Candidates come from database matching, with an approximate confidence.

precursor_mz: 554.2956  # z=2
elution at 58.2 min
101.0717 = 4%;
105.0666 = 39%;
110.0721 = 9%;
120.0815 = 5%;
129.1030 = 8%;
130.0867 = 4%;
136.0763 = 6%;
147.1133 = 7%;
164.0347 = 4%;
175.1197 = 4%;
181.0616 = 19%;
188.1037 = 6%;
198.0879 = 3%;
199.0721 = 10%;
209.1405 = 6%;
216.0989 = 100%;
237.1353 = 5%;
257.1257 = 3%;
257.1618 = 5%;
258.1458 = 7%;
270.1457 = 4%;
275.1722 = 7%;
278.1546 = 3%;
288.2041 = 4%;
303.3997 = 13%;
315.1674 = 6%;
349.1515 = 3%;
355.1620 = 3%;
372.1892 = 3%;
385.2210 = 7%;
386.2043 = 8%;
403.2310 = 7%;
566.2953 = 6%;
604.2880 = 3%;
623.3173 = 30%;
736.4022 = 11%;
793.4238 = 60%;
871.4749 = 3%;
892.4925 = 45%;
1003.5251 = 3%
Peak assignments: 147.1133 -> y1 | 275.1722 -> y2 | 403.2310 -> y3 | 566.2953 -> y4 | 623.3173 -> y5 | 736.4022 -> y6 | 793.4238 -> y7 | 892.4925 -> y8 | 216.0989 -> b2 | 315.1674 -> b3 | 372.1892 -> b4 | 129.1030 -> y1-H2O | 130.0867 -> y1-NH3 | 257.1618 -> y2-H2O | 258.1458 -> y2-NH3 | 385.2210 -> y3-H2O | 386.2043 -> y3-NH3 | 1003.5251 -> y9-NH3 | 198.0879 -> b2-H2O | 199.0721 -> b2-NH3 | 355.1620 -> b4-NH3 | 188.1037 -> a2 | 257.1257 -> int. QQ | 349.1515 -> int. GYQ | 101.0717 -> imm Q | 136.0763 -> imm Y
Assignment: SQVGLGYQQK 99%
Modifications: none
Monoisotopic mass: 1106.5720 Da
Mass error: +4.2 ppm
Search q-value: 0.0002
Protein's organism: Drosophila melanogaster
Neutral mass: 1106.577 Da
Residues the ladder does not order: S1-Q2

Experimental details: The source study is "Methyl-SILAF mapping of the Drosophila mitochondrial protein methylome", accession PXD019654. Taxonomy: Drosophila melanogaster. Proteins were digested with trypsin. Fragmented using HCD.